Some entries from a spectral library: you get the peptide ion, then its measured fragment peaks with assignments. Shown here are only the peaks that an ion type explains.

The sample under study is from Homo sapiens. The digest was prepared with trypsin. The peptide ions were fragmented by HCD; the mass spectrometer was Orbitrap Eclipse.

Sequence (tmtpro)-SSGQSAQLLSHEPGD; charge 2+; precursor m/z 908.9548
110.0711 Th / 999 (immonium H)
191.0659 Th / 141 (y2)
288.1187 Th / 299 (y3)
305.2145 Th / 88 (intact tag)
354.1404 Th / 353 (internal SHE)
392.2465 Th / 184 (b1)
479.2779 Th / 131 (b2)
536.3004 Th / 138 (b3)
636.3622 Th / 115 (a4)
664.3586 Th / 439 (b4)
723.3973 Th / 73 (a5)
733.3807 Th / 187 (b5-H2O)
751.3898 Th / 345 (b5)
794.4288 Th / 92 (a6)
822.4287 Th / 433 (b6)
922.4919 Th / 166 (a7)
950.4858 Th / 773 (b7)
951.4882 Th / 901 (b7 iso1)
1063.5686 Th / 416 (b8)
1176.6534 Th / 147 (b9)
1245.6749 Th / 88 (b10-H2O)
1263.6873 Th / 68 (b10)
Est. probability: 99%